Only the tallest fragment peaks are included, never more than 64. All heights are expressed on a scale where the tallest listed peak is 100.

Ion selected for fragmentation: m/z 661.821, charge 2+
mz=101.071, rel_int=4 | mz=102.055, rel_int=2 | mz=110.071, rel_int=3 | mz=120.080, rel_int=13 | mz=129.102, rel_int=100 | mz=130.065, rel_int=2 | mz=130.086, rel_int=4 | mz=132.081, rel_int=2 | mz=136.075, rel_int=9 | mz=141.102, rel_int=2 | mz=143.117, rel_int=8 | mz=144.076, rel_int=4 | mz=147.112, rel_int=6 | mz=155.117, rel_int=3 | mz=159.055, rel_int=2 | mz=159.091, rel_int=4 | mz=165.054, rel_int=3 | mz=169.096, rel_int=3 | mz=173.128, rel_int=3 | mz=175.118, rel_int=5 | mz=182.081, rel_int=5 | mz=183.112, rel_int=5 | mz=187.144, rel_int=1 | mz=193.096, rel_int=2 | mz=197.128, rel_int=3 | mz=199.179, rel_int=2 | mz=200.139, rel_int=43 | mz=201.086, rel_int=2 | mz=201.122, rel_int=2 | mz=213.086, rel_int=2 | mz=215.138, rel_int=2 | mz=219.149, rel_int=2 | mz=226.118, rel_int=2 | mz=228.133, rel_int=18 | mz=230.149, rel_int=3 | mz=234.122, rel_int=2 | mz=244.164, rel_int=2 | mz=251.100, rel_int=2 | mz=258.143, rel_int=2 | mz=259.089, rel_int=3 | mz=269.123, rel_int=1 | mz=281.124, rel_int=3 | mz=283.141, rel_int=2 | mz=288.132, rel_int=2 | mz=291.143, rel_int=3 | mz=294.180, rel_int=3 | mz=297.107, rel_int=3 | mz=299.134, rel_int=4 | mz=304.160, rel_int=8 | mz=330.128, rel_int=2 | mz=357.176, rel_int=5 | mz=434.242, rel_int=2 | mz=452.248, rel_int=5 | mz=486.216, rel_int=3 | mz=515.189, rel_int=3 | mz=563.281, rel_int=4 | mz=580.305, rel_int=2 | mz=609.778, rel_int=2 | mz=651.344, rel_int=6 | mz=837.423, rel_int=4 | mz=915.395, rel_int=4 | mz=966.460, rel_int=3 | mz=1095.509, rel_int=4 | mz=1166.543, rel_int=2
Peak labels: 101.071 Q immonium | 102.055 E immonium | 120.080 F immonium | 129.102 a(1) | 130.086 y(1)-NH3 | 147.112 y(1) | 159.091 W immonium | 200.139 a(2) | 201.086 AE internal | 228.133 b(2) | 259.089 EE internal | 294.180 y(2) | 330.128 AEE internal | 357.176 b(3) | 434.242 y(4)-H2O | 452.248 y(4) | 486.216 b(4) | 563.281 y(5)-NH3 | 580.305 y(5) | 651.344 y(6) | 837.423 y(7) | 966.460 y(8) | 1095.509 y(9) | 1166.543 y(10)
Interpretation: (+57.02)-VAEEWAQGTFK (good)
Calculated mass: 1321.6303 Da; Observed mass: 1321.627 Da

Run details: The protein sample was treated with trypsin for digestion. Fragmentation was done with HCD.